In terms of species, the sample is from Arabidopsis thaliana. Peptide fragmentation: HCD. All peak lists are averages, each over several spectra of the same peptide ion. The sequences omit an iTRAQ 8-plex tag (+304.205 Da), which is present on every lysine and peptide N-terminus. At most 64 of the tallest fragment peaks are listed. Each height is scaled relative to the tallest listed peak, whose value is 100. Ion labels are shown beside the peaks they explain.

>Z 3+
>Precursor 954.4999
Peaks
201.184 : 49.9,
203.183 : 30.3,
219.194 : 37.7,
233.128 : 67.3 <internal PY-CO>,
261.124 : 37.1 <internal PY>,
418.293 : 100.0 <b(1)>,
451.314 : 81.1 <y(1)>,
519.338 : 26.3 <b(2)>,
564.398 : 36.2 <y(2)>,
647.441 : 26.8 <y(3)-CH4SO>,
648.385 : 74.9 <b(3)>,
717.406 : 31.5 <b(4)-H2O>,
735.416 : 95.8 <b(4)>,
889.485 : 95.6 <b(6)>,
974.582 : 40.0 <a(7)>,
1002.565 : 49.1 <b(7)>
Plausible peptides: {"LTESPGLINSSPYEDGWM(+15.99)IK": "65%", "LTESPGLINSSPYEDGW(+15.99)MIK": "25%"}